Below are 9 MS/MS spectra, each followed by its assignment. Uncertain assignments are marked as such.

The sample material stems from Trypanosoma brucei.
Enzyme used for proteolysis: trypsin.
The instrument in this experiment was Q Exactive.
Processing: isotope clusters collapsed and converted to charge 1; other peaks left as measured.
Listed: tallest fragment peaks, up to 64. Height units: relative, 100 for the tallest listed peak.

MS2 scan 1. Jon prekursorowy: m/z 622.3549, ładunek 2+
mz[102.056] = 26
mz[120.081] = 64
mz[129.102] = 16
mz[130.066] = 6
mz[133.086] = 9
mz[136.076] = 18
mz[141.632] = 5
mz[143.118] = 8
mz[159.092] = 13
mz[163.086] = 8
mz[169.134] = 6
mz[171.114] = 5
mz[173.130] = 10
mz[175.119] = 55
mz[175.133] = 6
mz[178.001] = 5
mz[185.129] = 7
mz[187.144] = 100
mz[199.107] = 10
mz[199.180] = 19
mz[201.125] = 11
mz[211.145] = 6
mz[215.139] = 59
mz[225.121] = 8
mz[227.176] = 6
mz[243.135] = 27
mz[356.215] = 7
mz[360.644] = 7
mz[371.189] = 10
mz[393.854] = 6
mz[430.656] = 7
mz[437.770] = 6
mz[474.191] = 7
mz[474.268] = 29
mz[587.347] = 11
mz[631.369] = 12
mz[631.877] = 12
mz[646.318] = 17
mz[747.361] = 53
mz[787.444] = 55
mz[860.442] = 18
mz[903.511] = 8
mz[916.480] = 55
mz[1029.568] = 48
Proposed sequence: TLIEWEALLR (70%)
Neutral mass: 1242.695 Da
Annotated peaks:
immonium E: 102.056
immonium W: 159.092
y1: 175.119
int(AL): 185.129
a2: 187.144
int(LI-CO): 199.180
b2: 215.139
int(IE-H2O): 225.121
int(LI): 227.176
int(IE): 243.135
int(LIE): 356.215
y6: 787.444
y7: 916.480
y8: 1029.568

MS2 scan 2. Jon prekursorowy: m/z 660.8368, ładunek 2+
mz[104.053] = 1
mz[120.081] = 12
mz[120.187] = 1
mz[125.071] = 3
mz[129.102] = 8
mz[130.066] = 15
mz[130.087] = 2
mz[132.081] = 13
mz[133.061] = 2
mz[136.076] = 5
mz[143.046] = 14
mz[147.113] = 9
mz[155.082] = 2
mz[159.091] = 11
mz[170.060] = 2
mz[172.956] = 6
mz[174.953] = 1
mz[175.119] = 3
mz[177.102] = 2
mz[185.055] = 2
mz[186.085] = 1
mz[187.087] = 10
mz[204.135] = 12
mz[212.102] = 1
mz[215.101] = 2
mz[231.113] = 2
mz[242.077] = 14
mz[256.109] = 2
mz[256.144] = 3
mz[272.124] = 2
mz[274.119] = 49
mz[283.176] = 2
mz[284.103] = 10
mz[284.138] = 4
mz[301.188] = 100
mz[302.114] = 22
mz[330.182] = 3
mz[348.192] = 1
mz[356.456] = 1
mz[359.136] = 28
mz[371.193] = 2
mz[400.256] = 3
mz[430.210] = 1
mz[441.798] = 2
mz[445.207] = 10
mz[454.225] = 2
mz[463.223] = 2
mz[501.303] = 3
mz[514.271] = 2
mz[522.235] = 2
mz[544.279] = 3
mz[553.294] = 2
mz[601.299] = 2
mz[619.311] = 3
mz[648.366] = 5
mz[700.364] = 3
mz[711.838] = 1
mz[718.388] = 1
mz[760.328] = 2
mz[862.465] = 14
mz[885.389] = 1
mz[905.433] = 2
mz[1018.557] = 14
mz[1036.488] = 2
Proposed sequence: not identified
Neutral mass: 1319.659 Da

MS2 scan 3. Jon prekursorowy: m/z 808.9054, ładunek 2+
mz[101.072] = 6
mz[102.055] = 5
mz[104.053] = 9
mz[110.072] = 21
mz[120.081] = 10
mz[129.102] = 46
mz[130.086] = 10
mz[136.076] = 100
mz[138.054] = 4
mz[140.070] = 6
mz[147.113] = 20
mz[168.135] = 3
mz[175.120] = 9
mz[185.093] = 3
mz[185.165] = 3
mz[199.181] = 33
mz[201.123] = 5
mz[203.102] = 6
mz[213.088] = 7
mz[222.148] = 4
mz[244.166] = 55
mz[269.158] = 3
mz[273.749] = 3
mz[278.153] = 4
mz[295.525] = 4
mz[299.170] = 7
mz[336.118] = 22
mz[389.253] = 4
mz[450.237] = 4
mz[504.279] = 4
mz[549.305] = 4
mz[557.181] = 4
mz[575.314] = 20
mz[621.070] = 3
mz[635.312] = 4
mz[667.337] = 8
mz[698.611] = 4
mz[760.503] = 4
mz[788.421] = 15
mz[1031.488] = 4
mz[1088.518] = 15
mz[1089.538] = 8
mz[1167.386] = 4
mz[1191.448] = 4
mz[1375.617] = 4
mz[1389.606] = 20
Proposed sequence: no confident match
Neutral mass: 1615.796 Da

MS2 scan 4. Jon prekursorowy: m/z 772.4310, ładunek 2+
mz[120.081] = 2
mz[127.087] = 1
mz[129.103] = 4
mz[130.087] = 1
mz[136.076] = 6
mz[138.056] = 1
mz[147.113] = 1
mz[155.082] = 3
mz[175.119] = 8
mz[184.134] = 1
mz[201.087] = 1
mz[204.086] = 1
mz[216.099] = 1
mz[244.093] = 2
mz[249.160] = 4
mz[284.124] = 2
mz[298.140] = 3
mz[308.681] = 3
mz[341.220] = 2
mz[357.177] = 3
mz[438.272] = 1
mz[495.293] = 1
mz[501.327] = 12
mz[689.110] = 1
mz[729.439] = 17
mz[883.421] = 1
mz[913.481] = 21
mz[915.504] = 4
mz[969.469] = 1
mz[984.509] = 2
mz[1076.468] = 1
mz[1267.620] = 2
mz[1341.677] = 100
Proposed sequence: no confident match
Neutral mass: 1542.847 Da

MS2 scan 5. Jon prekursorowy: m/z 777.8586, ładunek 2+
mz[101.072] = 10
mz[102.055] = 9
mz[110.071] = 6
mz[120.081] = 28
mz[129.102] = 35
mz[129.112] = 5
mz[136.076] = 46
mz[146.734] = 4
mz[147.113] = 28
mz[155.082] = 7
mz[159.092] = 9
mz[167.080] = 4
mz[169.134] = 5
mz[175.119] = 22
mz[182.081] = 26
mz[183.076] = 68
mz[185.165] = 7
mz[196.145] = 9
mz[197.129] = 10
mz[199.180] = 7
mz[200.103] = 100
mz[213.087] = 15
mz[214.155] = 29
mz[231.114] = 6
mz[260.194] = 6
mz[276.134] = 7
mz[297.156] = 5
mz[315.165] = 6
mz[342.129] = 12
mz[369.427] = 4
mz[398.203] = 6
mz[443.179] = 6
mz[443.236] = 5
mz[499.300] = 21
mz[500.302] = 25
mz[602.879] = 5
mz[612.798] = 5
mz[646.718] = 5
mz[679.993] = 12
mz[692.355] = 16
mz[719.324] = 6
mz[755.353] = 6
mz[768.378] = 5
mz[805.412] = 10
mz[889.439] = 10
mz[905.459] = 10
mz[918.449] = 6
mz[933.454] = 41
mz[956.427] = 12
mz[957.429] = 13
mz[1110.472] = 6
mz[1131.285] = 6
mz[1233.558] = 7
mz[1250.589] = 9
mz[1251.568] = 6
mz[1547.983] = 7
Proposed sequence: no reliable match
Neutral mass: 1553.703 Da

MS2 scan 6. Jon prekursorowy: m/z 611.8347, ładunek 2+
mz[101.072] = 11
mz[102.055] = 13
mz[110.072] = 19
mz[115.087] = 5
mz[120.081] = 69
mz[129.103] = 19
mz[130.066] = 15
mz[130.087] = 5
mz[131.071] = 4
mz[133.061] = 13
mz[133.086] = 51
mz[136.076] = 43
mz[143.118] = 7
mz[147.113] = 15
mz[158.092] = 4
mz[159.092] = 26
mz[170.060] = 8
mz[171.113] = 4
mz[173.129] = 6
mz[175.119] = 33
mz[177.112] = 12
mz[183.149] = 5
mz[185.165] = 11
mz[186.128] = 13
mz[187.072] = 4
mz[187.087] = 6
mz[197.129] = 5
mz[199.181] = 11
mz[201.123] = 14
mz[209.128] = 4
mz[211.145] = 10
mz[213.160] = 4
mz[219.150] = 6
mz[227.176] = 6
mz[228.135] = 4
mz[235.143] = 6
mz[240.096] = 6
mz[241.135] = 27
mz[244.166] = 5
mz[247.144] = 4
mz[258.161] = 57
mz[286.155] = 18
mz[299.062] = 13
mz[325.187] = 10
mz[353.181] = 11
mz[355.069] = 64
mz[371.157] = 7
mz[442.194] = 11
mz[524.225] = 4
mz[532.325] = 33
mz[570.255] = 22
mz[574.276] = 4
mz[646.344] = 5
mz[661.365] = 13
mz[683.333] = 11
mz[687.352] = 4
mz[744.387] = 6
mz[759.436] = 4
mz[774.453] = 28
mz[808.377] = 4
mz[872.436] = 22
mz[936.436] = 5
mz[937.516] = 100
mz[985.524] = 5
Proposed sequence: WVYLEPIFR (90%)
Precursor mass error: +0.2 ppm
Bonds covered: 5 of 8
Neutral mass: 1221.655 Da
Residues whose order the peaks leave open: W1-V2, P6-F8
Annotated peaks:
immonium E: 102.055
immonium F: 120.081
immonium Y: 136.076
y1-NH3: 158.092
immonium W: 159.092
y1: 175.119
int(PI-CO): 183.149
int(PI): 211.145
a2: 258.161
b2: 286.155
y4: 532.325
y5: 661.365
y6: 774.453
y7: 937.516

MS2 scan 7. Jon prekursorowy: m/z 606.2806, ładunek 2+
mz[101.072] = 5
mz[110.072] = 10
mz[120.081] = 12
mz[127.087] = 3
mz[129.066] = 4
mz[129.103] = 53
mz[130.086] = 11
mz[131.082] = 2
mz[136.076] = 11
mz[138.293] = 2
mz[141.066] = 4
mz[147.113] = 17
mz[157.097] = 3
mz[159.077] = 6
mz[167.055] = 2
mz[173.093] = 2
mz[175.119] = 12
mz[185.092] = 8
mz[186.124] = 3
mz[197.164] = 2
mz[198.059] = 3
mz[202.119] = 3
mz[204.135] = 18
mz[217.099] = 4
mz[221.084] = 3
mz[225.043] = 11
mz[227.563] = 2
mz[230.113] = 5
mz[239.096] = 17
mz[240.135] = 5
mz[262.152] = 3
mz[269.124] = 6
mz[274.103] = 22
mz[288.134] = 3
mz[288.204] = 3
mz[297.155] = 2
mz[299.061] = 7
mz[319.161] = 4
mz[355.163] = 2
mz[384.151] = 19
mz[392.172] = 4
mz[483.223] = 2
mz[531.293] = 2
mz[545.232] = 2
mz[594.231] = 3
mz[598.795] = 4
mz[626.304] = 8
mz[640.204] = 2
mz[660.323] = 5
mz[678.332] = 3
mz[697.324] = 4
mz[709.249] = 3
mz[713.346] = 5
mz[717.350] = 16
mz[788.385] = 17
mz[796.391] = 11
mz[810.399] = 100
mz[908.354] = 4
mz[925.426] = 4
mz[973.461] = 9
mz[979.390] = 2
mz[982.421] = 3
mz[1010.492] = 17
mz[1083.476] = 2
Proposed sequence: GATGDPSASSAYK (99%)
Precursor mass error: +0.0 ppm
Bonds covered: 6 of 12
Taxon: Trypanosoma brucei
Neutral mass: 1210.547 Da
Residues whose order the peaks leave open: G1-A2, S7-Y12
Annotated peaks:
a2: 101.072
b2: 129.066
y1-H2O: 129.103
y1-NH3: 130.086
immonium Y: 136.076
y1: 147.113
a3: 202.119
b3: 230.113
b4-H2O: 269.124
int(TGD): 274.103
b5-H2O: 384.151
y7: 713.346
y8: 810.399
y9: 925.426

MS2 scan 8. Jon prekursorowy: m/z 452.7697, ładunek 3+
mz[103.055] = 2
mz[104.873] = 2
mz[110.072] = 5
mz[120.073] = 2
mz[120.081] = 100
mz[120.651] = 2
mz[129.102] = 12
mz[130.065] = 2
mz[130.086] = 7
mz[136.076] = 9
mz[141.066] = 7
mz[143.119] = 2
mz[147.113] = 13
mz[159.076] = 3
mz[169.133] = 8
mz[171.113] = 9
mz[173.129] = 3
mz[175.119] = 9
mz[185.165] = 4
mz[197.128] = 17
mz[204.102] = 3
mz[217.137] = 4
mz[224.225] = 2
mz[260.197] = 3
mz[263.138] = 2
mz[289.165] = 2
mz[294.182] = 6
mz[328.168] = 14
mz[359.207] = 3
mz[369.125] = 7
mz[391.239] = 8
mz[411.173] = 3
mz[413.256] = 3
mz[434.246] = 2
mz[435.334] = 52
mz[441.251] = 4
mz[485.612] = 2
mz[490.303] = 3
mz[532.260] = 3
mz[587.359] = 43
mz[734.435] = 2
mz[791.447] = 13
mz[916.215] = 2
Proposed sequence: none found
Neutral mass: 1355.287 Da

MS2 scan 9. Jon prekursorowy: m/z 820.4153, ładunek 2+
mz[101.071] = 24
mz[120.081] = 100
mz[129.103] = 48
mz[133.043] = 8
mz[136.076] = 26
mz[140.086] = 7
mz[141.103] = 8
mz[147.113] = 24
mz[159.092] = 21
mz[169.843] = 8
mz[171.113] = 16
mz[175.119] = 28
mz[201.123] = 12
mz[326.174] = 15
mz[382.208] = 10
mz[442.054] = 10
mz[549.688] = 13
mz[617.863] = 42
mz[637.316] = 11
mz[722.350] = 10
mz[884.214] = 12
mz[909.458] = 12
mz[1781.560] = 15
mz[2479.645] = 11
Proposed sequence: unassigned
Neutral mass: 1638.816 Da